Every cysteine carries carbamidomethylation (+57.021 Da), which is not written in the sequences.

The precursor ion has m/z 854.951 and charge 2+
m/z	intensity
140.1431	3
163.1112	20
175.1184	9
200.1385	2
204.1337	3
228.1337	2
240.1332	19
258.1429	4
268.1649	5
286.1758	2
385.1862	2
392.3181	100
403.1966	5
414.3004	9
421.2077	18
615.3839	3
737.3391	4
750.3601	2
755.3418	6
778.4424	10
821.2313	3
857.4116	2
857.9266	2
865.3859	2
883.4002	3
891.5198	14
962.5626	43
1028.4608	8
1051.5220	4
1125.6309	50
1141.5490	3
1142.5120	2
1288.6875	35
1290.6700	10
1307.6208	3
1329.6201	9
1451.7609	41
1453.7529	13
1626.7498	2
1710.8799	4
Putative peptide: EKYYYALYELVVR (confident)
Molecular formula: C83H121N17O22
Theoretical neutral mass: 1707.8872 Da
Bonds covered: 8 of 12
Protein: Laminin subunit beta-2 (LAMB2, P55268)
Protein's organism: Homo sapiens
Fragment matches: y1 (175.1184), y5 (615.3839), y6 (778.4424), y7 (891.5198), y8 (962.5626), y9 (1125.6309), y10 (1288.6875), y11 (1451.7609), b2 (258.1429), b3 (421.2077), b2-18 (240.1332), b3-18 (403.1966)

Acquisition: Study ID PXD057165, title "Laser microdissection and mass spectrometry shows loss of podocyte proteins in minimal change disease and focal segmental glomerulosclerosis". The sample material stems from Homo sapiens. The sample: material: kidney glomeruli (laser-microdissected, FFPE biopsy); clinical group: minimal change disease. Digest: trypsin. What were the spectra measured on? Q Exactive.